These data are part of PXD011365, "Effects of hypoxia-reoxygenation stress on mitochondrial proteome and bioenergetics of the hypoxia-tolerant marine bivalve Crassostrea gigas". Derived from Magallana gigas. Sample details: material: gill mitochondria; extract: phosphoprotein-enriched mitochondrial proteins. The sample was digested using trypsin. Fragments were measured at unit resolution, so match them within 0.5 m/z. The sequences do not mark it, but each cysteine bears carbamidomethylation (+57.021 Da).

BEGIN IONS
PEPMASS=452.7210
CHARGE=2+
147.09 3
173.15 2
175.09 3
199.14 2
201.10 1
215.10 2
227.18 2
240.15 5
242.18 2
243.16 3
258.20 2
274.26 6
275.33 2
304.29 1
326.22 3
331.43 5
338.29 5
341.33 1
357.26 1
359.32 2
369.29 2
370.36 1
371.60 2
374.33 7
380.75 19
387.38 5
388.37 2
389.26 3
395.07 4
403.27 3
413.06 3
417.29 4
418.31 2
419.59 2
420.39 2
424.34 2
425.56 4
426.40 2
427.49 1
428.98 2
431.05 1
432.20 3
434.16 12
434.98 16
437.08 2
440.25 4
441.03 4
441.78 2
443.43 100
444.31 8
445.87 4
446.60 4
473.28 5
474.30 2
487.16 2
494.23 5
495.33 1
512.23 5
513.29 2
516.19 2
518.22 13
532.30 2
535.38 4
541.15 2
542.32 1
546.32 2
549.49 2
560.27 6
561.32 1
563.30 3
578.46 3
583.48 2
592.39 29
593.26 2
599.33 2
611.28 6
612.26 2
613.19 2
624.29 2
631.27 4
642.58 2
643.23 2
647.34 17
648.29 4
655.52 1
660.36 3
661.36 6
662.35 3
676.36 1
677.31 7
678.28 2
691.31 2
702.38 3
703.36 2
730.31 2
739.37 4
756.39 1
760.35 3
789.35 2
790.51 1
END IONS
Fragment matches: 443.43 (p-H2O++); 380.75 (y6++); 647.34 (y5); 518.22 (y4); 274.26 (y2); 387.38 (b4); 240.15 (b3-H2O); 631.27 (b6); 648.29 (y5 isotope); 175.09 (y1); 760.35 (y6); 389.26 (y3); 730.31 (b7); 258.20 (b3); 388.37 (b4 isotope)
Possible identities: {"GSLEEDVR": 0.99}
Error: -2.6 ppm; Bonds covered: 6 of 7; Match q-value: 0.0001; Measured neutral mass: 903.427 Da; Order taken from the database: G1-S2